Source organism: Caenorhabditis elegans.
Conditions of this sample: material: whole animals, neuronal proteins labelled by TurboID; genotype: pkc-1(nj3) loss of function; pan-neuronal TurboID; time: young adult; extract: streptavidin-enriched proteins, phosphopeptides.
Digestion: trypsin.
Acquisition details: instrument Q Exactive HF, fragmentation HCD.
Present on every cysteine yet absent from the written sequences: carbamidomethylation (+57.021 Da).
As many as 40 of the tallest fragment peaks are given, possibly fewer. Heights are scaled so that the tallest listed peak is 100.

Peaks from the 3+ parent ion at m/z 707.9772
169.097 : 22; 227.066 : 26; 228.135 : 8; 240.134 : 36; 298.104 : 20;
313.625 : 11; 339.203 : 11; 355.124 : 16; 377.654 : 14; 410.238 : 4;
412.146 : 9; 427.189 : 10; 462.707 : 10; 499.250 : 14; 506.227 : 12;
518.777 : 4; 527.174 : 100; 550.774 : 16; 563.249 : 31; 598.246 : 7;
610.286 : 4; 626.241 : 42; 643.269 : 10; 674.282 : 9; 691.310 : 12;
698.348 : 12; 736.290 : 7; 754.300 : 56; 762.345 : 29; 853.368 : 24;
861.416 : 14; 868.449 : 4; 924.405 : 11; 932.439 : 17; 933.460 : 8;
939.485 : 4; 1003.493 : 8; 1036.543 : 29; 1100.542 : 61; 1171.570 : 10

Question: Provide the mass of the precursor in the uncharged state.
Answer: The m/z less the proton mass (1.00728), all multiplied by 3, is 2120.910 Da.

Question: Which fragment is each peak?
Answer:
  506.227 y4
  563.249 y5 +G
  691.310 y6 +Q
  762.345 y7 +A
  861.416 y8 +V
  932.439 y9 +A
  1003.493 y10 +A
  1100.542 y11 +P
  550.774 y11 2+
  1171.570 y12 +A
  499.250 y5-CH4SO
  674.282 y6-NH3
  698.348 y7-CH4SO
  868.449 y9-CH4SO
  939.485 y10-CH4SO
  1036.543 y11-CH4SO
  518.777 y11-CH4SO 2+
  227.066 b2-H3PO4
  298.104 b3-H3PO4
  355.124 b4-H3PO4
  412.146 b5-H3PO4
  527.174 b6-H3PO4
  626.241 b7-H3PO4
  754.300 b8-H3PO4
  853.368 b9-H3PO4
  924.405 b10-H3PO4
  169.097 int. AP
  228.135 int. VQ
  240.134 int. APA
  339.203 int. VAPA
  410.238 int. PAAVA

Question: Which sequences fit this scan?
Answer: [+42.0106]-S[+79.9663]DAGGDVQVAPAAVAQGPM[+15.9949]DK
Estimated confidence: very high, 99%